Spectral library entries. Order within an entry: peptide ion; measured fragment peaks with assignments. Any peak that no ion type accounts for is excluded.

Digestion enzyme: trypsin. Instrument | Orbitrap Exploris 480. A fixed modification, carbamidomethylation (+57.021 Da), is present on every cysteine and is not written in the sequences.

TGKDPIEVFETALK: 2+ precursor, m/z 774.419
1389.768(7) <y12>
1261.667(28) <y11>
1146.641(100) <y10>
1049.594(7) <y9>
936.504(17) <y8>
840.451(6) <b8>
807.461(10) <y7>
708.393(12) <y6>
499.253(5) <b5>
432.281(8) <y4>
402.199(50) <b4>
384.188(8) <b4-18>
331.234(6) <y3>
287.172(9) <b3>
260.198(5) <y2>
159.077(5) <b2>
147.113(11) <y1>
130.086(6) <y1-17>
129.102(49) <y1-18>
120.081(14) <Imm-F>
How sure: 0.99

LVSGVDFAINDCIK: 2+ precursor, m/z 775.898
1338.637(99) <y12>
1251.602(28) <y11>
1194.583(13) <y10>
1095.514(100) <y9>
980.486(64) <y8>
833.417(56) <y7>
762.382(44) <y6>
649.295(55) <y5>
535.255(19) <y4>
420.227(16) <y3>
359.156(23) <int(SGVD)>
357.213(20) <b4>
339.203(13) <b4-18>
334.139(8) <int(DFA)>
300.191(8) <b3>
272.124(7) <int(GVD)>
244.129(19) <int(VSG)>
226.118(9) <int(VSG-18)>
213.160(35) <b2>
185.165(89) <a2>
147.113(16) <y1>
130.086(7) <y1-17>
129.102(30) <y1-18>
120.081(54) <Imm-F>
How sure: 0.99

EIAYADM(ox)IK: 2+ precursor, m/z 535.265
827.396(30) <y7>
763.399(31) <y7-64>
756.360(12) <y6>
692.361(19) <y6-64>
593.296(36) <y5>
529.299(16) <y5-64>
522.260(12) <y4>
458.261(5) <y4-64>
407.234(5) <y3>
343.235(4) <y3-64>
260.197(26) <y2>
243.134(9) <b2>
242.187(11) <y2-18>
215.139(100) <a2>
147.113(34) <y1>
136.076(95) <Imm-Y>
130.086(17) <y1-17>
129.102(72) <y1-18>
How sure: 0.99

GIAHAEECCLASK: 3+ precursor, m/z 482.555
1275.540(22) <y11>
1257.532(14) <y11-18>
1204.507(26) <y10>
1186.498(9) <y10-18>
1067.450(46) <y9>
1049.436(16) <y9-18>
1028.391(8) <b9>
996.412(13) <y8>
978.402(5) <y8-18>
868.362(20) <b8>
867.374(7) <y7>
850.357(8) <b8-18>
849.359(4) <y7-18>
738.327(38) <y6>
708.331(42) <b7>
690.322(5) <b7-18>
680.335(8) <a7>
561.272(7) <b6-18>
505.189(3) <int(CCLA)>
467.187(4) <int(HAEE)>
450.246(15) <b5>
434.687(2) <b8^2>
434.154(5) <int(CCL)>
422.250(3) <a5>
418.266(37) <y4>
409.183(11) <int(AHAE)>
379.208(13) <b4>
354.671(3) <b7^2>
351.212(7) <a4>
345.158(8) <int(CLA)>
338.146(4) <int(HAE)>
321.068(5) <int(CC)>
305.182(55) <y3>
287.172(4) <y3-18>
280.141(17) <int(AHA)>
274.122(9) <int(CL)>
246.127(12) <int(CL-28)>
234.145(44) <y2>
216.134(12) <y2-18>
209.103(53) <int(AH)>
201.087(3) <int(AE)>
181.108(12) <int(AH-28)>
171.113(12) <b2>
159.076(2) <int(AS)>
147.113(26) <y1>
143.118(100) <a2>
133.043(48) <Imm-C(cam)>
130.086(13) <y1-17>
129.102(45) <y1-18>
110.071(17) <Imm-H>
How sure: 0.99